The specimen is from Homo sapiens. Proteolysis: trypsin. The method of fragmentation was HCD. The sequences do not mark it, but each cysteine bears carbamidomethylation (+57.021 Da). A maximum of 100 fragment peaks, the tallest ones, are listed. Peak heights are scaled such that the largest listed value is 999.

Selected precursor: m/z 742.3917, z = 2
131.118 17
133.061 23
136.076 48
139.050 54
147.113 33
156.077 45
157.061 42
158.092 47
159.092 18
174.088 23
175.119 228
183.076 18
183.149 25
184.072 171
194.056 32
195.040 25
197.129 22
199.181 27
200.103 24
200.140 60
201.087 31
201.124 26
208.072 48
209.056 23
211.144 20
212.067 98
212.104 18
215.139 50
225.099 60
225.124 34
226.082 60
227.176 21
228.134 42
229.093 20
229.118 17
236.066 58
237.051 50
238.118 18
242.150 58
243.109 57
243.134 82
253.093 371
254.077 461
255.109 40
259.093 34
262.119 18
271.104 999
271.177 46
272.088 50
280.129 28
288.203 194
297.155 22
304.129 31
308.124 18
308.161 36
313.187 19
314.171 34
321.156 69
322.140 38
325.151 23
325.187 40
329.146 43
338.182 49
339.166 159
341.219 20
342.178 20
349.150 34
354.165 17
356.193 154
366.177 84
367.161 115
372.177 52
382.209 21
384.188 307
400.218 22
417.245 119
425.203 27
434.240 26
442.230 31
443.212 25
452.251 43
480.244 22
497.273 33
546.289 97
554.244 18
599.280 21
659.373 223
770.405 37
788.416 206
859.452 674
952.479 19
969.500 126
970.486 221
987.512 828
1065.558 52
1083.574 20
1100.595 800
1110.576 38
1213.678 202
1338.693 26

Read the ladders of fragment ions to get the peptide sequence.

The precursor appears at m/z 742.3917 with charge 2+; its neutral mass is 1482.769 Da.

y series, read from the C-terminus, starting from water plus a proton (19.018):
y1 175.119: +156.101 = R
y2 288.203: +113.084 = L/I
y3 417.245: +129.042 = E
y4 546.289: +129.044 = E
y5 659.373: +113.084 = L/I
y6 788.416: +129.043 = E
y7 859.452: +71.036 = A
y8 987.512: +128.060 = Q
y9 1100.595: +113.083 = L/I
y10 1213.678: +113.083 = L/I
Gap between the last y ion and the whole peptide (MH+): 270.10 = an unread stretch

b series read N-terminus first; origin at a proton (1.007):
b1 157.061: +156.054 = N with the terminal +42.01
b2 271.104: +114.043 = N
b3 384.188: +113.084 = L/I
b4 497.273: +113.085 = L/I

The peptide assignment is [Acetyl]-NNLLQAELEELR, for which the calculated mass is 1482.768 Da. The steps do not tell L from I, so the letters chosen there are not shown by the ladders.

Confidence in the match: 99%
Fragment annotation:
ion	m/z
b1	157.061
y1-NH3	158.092
y1	175.119
int AE-H2O	183.076
int LL-CO	199.181
int QA	200.103
int NL-CO	200.140
int AE	201.087
int EL-CO	215.139
int EL-H2O	225.124
int LL	227.176
int NL	228.134
int LQ	242.150
a2	243.109
int EL	243.134
b2-H2O	253.093
b2-NH3	254.077
int EE	259.093
b2	271.104
y2-NH3	271.177
y2	288.203
int LQA	313.187
int AEL	314.171
int QAE	329.146
int NLL	341.219
int ELE-H2O	354.165
a3	356.193
b3-H2O	366.177
b3-NH3	367.161
int ELE	372.177
b3	384.188
y3-NH3	400.218
y3	417.245
int LQAE	442.230
int AELE	443.212
b4-NH3	480.244
b4	497.273
y4	546.289
y5	659.373
y6-H2O	770.405
y6	788.416
y7	859.452
y8-H2O	969.500
y8-NH3	970.486
y8	987.512
y9-NH3	1083.574
y9	1100.595
y10	1213.678